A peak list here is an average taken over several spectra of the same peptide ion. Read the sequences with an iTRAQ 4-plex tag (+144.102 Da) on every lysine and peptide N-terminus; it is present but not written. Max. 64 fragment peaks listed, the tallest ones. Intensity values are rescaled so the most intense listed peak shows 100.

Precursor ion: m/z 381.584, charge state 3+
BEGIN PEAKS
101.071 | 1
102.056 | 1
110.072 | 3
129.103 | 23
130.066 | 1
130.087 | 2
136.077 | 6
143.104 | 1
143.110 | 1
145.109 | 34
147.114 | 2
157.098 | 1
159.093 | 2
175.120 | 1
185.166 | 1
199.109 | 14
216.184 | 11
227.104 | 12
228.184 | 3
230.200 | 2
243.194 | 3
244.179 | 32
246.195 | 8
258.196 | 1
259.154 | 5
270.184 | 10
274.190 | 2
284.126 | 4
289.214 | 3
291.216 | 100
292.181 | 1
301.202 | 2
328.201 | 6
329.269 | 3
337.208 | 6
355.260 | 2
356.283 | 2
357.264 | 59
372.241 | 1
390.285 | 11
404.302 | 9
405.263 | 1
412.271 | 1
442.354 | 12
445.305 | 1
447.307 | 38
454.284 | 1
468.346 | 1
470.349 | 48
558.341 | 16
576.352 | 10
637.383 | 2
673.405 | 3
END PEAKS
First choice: VLIPEGVK, probability 99%
Chemical formula: C48[13C]6H95N11[15N]2O13
Explained intensity: 84%
Stretches of unproven order: none
Annotated peaks:
BEGIN PEAKS
101.071 | 1 n/a
102.056 | 1 immonium E
110.072 | 3 n/a
129.103 | 23 internal GV-CO
130.066 | 1 n/a
130.087 | 2 n/a
136.077 | 6 n/a
143.104 | 1 n/a
143.110 | 1 n/a
145.109 | 34 whole tag
147.114 | 2 n/a
157.098 | 1 internal GV
159.093 | 2 n/a
175.120 | 1 n/a
185.166 | 1 n/a
199.109 | 14 internal PE-CO
216.184 | 11 a1
227.104 | 12 internal PE
228.184 | 3 n/a
230.200 | 2 n/a
243.194 | 3 n/a
244.179 | 32 b1
246.195 | 8 n/a
258.196 | 1 n/a
259.154 | 5 n/a
270.184 | 10 n/a
274.190 | 2 y1-NH3
284.126 | 4 internal PEG
289.214 | 3 n/a
291.216 | 100 y1
292.181 | 1 n/a
301.202 | 2 n/a
328.201 | 6 y5-H2O^2
329.269 | 3 a2
337.208 | 6 y5^2
355.260 | 2 n/a
356.283 | 2 n/a
357.264 | 59 b2
372.241 | 1 n/a
390.285 | 11 y2
404.302 | 9 n/a
405.263 | 1 n/a
412.271 | 1 n/a
442.354 | 12 a3
445.305 | 1 n/a
447.307 | 38 y3
454.284 | 1 n/a
468.346 | 1 n/a
470.349 | 48 b3
558.341 | 16 y4-H2O
576.352 | 10 y4
637.383 | 2 n/a
673.405 | 3 y5
END PEAKS

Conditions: Sample source (organism): Plasmodium falciparum. Dissociation method: HCD.